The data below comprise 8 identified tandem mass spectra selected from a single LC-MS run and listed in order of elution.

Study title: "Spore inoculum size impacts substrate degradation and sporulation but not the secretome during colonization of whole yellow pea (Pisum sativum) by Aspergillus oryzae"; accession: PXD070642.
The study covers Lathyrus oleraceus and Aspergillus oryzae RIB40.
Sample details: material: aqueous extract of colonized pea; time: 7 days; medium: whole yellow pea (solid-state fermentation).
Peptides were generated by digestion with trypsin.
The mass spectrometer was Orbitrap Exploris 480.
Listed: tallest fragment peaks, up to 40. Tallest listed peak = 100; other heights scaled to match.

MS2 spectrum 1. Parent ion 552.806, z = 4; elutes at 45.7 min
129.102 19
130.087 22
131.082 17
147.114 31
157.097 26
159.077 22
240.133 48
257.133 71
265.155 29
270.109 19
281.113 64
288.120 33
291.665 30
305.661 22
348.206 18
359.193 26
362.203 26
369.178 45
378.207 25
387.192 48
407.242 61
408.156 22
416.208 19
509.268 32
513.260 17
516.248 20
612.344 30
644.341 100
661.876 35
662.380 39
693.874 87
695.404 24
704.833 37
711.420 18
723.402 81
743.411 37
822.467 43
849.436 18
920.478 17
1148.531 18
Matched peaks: 147.114 (y1+ +K), 644.341 (y12++), 693.874 (y13++ +V), 743.411 (y14++ +V), 416.208 (b3+ +C[Carbamidomethyl]VR), 513.260 (b4+ +P), 257.133 (b4++), 305.661 (b5++ +P), 723.402 (b6+ +I), 362.203 (b6++), 822.467 (b7+ +V), 129.102 (y1-H2O+), 130.087 (y1-NH3+), 612.344 (y12-CH4SO++), 661.876 (y13-CH4SO++), 695.404 (a6+), 662.380 (y13-CH4SO++ iso1)
First choice: C[Carbamidomethyl]VRPPIVVGDISRPAPM[Oxidation]TVK (0.90)

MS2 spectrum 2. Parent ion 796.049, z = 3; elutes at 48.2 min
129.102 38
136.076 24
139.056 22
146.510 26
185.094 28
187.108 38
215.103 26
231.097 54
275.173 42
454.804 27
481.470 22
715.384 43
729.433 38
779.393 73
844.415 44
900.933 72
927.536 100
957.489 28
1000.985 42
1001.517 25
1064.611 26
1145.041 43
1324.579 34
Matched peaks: 275.173 (y2+ +QK), 729.433 (y6+), 927.536 (y8+ +PT), 779.393 (y14++), 900.933 (y16++ +NE), 957.489 (y17++ +L), 1000.985 (y18++ +S), 215.103 (b2+ +VD), 129.102 (y1-H2O+), 187.108 (a2+), 136.076 (Imm-Y)
First choice: VDGNSLNEEGSGYHPTPIMLQK (0.90)

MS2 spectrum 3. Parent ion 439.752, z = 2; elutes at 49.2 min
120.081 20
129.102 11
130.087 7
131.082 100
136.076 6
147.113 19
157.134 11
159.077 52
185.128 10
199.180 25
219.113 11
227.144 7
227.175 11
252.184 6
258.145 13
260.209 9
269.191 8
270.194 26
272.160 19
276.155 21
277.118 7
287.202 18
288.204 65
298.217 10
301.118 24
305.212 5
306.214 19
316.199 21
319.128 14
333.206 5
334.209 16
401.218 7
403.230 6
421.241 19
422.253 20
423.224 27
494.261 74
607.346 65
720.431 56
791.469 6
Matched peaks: 147.113 (y1+ +K), 276.155 (y2+ +E), 423.224 (y3+ +F), 494.261 (y4+ +A), 607.346 (y5+ +I), 720.431 (y6+ +L), 791.469 (y7+ +A), 159.077 (b2+ +SA), 272.160 (b3+ +L), 129.102 (y1-H2O+), 130.087 (y1-NH3+), 258.145 (y2-H2O+), 131.082 (a2+), 157.134 (internal AL-CO), 185.128 (internal AL), 199.180 (internal LI-CO), 219.113 (internal AF), 227.175 (internal LI), 277.118 (internal FE), 120.081 (Imm-F)
First choice: SALIAFEK (0.99)

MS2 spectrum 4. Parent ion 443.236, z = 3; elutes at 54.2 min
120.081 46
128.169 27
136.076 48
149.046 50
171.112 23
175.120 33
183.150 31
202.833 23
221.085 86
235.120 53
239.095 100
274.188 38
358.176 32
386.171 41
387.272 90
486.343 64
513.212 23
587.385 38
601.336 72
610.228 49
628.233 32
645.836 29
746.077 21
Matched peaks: 175.120 (y1+ +R), 274.188 (y2+ +V), 387.272 (y3+ +L), 486.343 (y4+ +V), 587.385 (y5+ +T), 235.120 (b2+ +HP), 513.212 (b4+ +DY), 628.233 (b5+ +D), 610.228 (b5-H2O+), 136.076 (Imm-Y)
First choice: HPDYDITVLVR (0.99)

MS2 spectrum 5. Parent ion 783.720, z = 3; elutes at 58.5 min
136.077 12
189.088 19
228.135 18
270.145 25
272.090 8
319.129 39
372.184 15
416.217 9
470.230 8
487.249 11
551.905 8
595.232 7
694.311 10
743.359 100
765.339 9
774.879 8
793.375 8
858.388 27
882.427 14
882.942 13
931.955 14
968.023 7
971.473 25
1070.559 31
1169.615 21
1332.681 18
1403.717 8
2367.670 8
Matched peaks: 743.359 (y6+), 372.184 (y6++), 858.388 (y7+ +D), 971.473 (y8+ +L), 1169.615 (y10+ +VV), 1332.681 (y11+ +Y), 1403.717 (y12+ +A), 882.427 (y16++), 931.955 (y17++ +V), 189.088 (b2+ +ST), 416.217 (b4+ +VQ), 487.249 (b5+ +A), 270.145 (b3-H2O+), 470.230 (b5-NH3+), 228.135 (internal VQ), 136.077 (Imm-Y)
First choice: STVQAVTDSGAYVVLDPHNYGR (0.90)

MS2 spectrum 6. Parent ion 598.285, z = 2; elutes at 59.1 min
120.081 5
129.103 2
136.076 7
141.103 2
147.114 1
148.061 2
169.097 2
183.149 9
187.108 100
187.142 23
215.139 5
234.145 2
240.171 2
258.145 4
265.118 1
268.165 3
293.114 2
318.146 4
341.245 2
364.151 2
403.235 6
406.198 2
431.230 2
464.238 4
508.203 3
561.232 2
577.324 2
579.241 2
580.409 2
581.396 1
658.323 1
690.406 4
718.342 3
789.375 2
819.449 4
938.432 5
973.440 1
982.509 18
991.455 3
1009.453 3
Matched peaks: 187.108 (y2+ +PA), 258.145 (y3+ +A), 318.146 (b3+ +YGP), 431.230 (b4+ +I), 938.432 (b9+), 169.097 (y2-H2O+), 658.323 (b7-H2O+), 991.455 (b10-H2O+), 403.235 (a4+), 268.165 (internal GPI), 364.151 (internal TFD), 120.081 (Imm-F), 136.076 (Imm-Y)
First choice: YGPIGSTFDAPA (0.90)
Probably mixed in: TIYELITESK [z=2] - 147.114 (y1+), 215.139 (b2+), 234.145 (y2+), 464.238 (y4+), 577.324 (y5+), 690.406 (y6+), 819.449 (y7+), 982.509 (y8+)

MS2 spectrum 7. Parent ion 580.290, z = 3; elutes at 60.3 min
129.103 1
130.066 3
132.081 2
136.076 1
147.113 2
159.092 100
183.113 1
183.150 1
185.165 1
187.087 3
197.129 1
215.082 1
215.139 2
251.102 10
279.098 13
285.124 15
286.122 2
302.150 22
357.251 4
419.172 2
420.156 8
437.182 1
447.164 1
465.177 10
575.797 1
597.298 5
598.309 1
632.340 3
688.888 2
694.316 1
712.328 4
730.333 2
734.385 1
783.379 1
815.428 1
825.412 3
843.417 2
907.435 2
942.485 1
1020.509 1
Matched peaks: 147.113 (y1+ +K), 597.298 (y5+), 783.379 (y6+ +W), 598.309 (b5+), 129.103 (y1-H2O+), 159.092 (Imm-W)
First choice: QVELQWTAWPESHK (0.90)
Probably mixed in: ELDRESIVLLENHDNALPLK [z=4] - 357.251 (y3+), 730.333 (b6+), 843.417 (b7+), 942.485 (b8+)

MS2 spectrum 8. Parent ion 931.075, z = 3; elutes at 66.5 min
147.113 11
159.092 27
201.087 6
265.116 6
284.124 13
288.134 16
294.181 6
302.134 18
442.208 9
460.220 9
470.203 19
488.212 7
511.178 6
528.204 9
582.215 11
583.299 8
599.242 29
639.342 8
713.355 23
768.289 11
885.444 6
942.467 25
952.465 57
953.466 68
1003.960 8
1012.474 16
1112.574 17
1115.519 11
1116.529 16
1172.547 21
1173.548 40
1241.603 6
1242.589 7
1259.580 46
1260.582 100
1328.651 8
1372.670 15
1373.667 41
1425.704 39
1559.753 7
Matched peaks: 147.113 (y1+ +K), 294.181 (y2+ +F), 885.444 (y8+), 942.467 (y9+ +G), 1112.574 (y11+ +GL), 1241.603 (y12+ +E), 1328.651 (y13+ +S), 1425.704 (y14+ +P), 713.355 (y14++), 1012.474 (y20++), 768.289 (b6+), 1003.960 (y20-NH3++), 265.116 (a2+), 528.204 (internal PSDNN), 599.242 (internal PSDNNA)
First choice: EYSDC[Carbamidomethyl]IPSDNNAPSEGLGNSFTAAFK (0.90)
Probably mixed in: EATWLSGYPTDSELYK [z=2] - 201.087 (b2+), 302.134 (b3+), 488.212 (b4+), 952.465 (y8+), 1115.519 (y9+), 1172.547 (y10+), 1259.580 (y11+), 1372.670 (y12+)